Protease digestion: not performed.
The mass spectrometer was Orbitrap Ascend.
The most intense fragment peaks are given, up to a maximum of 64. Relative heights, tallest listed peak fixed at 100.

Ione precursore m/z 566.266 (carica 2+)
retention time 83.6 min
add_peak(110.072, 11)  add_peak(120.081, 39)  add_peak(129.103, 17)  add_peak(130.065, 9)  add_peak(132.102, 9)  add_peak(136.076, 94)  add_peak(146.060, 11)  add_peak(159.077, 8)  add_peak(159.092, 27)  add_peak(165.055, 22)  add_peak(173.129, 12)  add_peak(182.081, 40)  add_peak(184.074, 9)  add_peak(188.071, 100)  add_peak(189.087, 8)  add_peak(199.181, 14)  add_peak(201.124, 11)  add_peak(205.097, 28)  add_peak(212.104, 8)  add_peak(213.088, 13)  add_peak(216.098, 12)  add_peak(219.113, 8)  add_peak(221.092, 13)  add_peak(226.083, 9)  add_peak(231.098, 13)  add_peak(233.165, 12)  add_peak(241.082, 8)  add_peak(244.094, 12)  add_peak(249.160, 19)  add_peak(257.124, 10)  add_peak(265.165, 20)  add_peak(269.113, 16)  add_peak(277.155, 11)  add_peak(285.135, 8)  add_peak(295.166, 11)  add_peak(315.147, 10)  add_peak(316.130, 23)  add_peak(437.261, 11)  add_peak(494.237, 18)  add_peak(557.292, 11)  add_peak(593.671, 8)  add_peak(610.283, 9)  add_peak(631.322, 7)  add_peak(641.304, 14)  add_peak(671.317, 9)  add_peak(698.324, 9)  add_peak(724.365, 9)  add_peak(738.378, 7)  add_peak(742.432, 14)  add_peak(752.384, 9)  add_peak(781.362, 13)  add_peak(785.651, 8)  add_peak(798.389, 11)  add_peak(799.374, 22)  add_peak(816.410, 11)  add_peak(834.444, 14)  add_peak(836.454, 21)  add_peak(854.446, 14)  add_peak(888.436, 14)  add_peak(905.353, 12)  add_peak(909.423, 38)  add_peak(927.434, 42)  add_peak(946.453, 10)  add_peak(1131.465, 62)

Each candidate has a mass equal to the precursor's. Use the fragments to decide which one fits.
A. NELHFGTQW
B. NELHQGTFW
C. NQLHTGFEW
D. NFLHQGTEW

Choose A, NELHFGTQW. The number of matched b and y ions is 8 for A, 5 for B, 3 for C and 3 for D.

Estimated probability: 99%
Fragment annotation:
mz,ion
205.10,y1 +W
888.44,y7
244.09,b2 +NE
494.24,b4 +LH
641.30,b5 +F
698.32,b6 +G
799.37,b7 +T
927.43,b8 +Q
315.15,y2-H2O
316.13,y2-NH3
226.08,b2-H2O
781.36,b7-H2O
909.42,b8-H2O
216.10,a2
110.07,Imm-H
120.08,Imm-F
159.09,Imm-W